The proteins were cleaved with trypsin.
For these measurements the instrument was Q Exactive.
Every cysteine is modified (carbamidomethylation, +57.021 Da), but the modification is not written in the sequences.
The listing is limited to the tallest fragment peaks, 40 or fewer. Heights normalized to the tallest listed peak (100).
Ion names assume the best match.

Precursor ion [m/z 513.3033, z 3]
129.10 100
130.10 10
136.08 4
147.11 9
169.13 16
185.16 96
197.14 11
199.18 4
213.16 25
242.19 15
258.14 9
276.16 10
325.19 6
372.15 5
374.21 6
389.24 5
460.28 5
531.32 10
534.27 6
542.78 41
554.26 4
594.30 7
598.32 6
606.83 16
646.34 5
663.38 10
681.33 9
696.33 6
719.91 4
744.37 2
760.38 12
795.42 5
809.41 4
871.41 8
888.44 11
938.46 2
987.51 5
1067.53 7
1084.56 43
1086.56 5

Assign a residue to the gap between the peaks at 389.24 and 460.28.
The gap equals 71.04 and corresponds to alanine (A), which has a residue mass of 71.04.

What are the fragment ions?
147.11 (y1), 276.16 (y2), 389.24 (y3), 460.28 (y4), 531.32 (y5), 646.34 (y6), 760.38 (y7), 888.44 (y8), 987.51 (y9), 1084.56 (y10), 542.78 (y10++), 606.83 (y11++), 663.38 (y12++), 719.91 (y13++), 213.16 (b2), 129.10 (y1-H2O), 258.14 (y2-H2O), 871.41 (y8-NH3), 1067.53 (y10-NH3), 534.27 (y10-NH3++), 598.32 (y11-NH3++), 185.16 (a2), 242.19 (int. LK), 325.19 (int. PVQ), 372.15 (int. NDAA), 554.26 (int. PVQND)

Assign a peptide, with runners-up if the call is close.
VILKPVQNDAAIEK
Match confidence: very strong
Alternatives: none close

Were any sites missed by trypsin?
Zero.

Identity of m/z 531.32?
The peak at m/z 531.32 comes from y5, that is, the last 5 residues (AAIEK), charge 1+.

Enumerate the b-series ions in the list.
b2.